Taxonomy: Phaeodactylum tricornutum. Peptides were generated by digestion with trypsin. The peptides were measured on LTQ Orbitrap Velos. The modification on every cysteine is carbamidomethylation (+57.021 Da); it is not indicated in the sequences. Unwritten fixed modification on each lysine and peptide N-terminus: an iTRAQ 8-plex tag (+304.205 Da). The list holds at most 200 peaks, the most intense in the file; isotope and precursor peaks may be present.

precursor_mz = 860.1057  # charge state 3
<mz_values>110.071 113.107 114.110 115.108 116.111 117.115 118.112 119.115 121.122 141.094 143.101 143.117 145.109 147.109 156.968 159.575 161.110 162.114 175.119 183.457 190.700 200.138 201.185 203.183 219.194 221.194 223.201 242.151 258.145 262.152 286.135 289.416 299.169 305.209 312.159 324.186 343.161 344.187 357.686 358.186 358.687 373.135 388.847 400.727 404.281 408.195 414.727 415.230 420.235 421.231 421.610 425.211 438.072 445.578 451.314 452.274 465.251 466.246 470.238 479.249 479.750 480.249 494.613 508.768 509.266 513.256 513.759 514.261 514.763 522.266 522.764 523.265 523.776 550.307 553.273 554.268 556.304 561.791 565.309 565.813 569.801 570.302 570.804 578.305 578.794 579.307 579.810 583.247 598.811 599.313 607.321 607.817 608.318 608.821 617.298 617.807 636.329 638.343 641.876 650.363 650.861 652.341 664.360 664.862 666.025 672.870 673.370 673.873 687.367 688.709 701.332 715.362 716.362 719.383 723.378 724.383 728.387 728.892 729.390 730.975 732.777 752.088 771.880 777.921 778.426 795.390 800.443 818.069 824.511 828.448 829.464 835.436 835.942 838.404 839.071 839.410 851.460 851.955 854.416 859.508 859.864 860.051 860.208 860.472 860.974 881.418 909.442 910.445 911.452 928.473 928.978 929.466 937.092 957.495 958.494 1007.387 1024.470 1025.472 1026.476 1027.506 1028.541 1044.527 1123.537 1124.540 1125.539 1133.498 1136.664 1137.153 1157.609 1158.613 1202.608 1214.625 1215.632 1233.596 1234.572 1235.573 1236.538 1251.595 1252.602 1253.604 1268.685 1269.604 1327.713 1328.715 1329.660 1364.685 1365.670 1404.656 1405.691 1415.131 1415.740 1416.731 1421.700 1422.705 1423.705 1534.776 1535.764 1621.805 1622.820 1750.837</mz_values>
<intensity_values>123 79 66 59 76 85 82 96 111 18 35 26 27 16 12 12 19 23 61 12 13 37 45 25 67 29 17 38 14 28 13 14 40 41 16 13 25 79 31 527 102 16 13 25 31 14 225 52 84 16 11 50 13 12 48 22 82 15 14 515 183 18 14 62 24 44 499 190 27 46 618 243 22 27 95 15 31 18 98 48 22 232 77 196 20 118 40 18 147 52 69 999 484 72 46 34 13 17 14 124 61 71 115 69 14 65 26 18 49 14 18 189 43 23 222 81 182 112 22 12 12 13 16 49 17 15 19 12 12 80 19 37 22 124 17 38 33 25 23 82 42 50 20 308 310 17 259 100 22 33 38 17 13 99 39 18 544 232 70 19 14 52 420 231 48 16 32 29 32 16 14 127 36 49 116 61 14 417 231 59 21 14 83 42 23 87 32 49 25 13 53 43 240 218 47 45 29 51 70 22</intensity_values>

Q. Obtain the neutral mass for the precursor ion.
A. Mass (neutral) 2577.295 Da, computed as (m/z − 1.00728) × 3.

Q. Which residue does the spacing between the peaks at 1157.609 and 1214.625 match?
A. Peak-to-peak difference 57.016; matches glycine (G), residue mass 57.021.

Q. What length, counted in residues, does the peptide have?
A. 21 amino acid residues.

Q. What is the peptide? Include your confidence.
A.
* DSAHLESLGIQVDADAVQYSR, 99%

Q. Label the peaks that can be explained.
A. 175.119 [y1], 262.152 [y2], 425.211 [y3], 553.273 [y4], 652.341 [y5], 723.378 [y6], 838.404 [y7], 909.442 [y8], 1024.470 [y9], 1123.537 [y10], 1251.595 [y11], 1364.685 [y12], 1421.700 [y13], 1534.776 [y14], 1621.805 [y15], 1750.837 [y16], 420.235 [b1], 578.305 [b3], 715.362 [b4], 358.186 [b4²⁺], 828.448 [b5], 414.727 [b5²⁺], 957.495 [b6], 479.249 [b6²⁺], 1044.527 [b7], 522.764 [b7²⁺], 1157.609 [b8], 1214.625 [b9], 607.817 [b9²⁺], 1327.713 [b10], 664.360 [b10²⁺], 728.387 [b11²⁺], 777.921 [b12²⁺], 835.436 [b13²⁺], 928.473 [b15²⁺], 1202.608 [b20²⁺], 1233.596 [y11-H2O], 1234.572 [y11-NH3], 617.298 [y11-H2O²⁺], 1404.656 [y13-NH3], 1027.506 [y19-H2O²⁺], 470.238 [b6-H2O²⁺], 513.759 [b7-H2O²⁺], 570.302 [b8-H2O²⁺], 598.811 [b9-H2O²⁺], 719.383 [b11-H2O²⁺], 550.307 [a3], 687.367 [a4], 854.416 [precursor-NH3³⁺], 242.151 [int. IQ], 258.145 [int. SLG], 299.169 [int. GIQ], 343.161 [int. QVD], 373.135 [int. DADA], 110.071 [imm(H)], 113.107 [tag reporter], 114.110 [tag reporter], 115.108 [tag reporter], 116.111 [tag reporter], 117.115 [tag reporter], 118.112 [tag reporter], 119.115 [tag reporter], 121.122 [tag reporter], 358.687 [b4²⁺ isotope], 415.230 [b5²⁺ isotope], 479.750 [b6²⁺ isotope], 480.249 [b6²⁺ 2nd isotope], 514.261 [b7-H2O²⁺ isotope], 514.763 [b7-H2O²⁺ 2nd isotope], 523.265 [b7²⁺ isotope], 570.804 [b8-H2O²⁺ isotope], 579.307 [b3 isotope], 599.313 [b9-H2O²⁺ isotope], 608.318 [b9²⁺ isotope], 608.821 [b9²⁺ 2nd isotope], 664.862 [b10²⁺ isotope], 716.362 [b4 isotope], 724.383 [y6 isotope], 728.892 [b11²⁺ isotope], 729.390 [b11²⁺ 2nd isotope], 778.426 [b12²⁺ isotope], 835.942 [b13²⁺ isotope], 839.410 [y7 isotope], 910.445 [y8 isotope], 911.452 [y8 2nd isotope], 928.978 [b15²⁺ isotope], 958.494 [b6 isotope], 1025.472 [y9 isotope], 1026.476 [y9 2nd isotope], 1124.540 [y10 isotope], 1125.539 [y10 2nd isotope], 1158.613 [b8 isotope], 1215.632 [b9 isotope], 1235.573 [y11-NH3 isotope], 1252.602 [y11 isotope], 1253.604 [y11 2nd isotope], 1328.715 [b10 isotope], 1422.705 [y13 isotope], 1423.705 [y13 2nd isotope], 1622.820 [y15 isotope]

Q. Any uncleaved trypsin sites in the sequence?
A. No, none.

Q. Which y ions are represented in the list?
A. y1, y2, y3, y4, y5, y6, y7, y8, y9, y10, y11, y12, y13, y14, y15 and y16.

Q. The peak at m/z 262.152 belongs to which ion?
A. At m/z 262.152: y2, corresponding to the last 2 residues (SR), charge 1+.

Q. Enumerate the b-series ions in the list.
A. b1, b3, b4, b5, b6, b7, b8, b9, b10, b11, b12, b13, b15 and b20.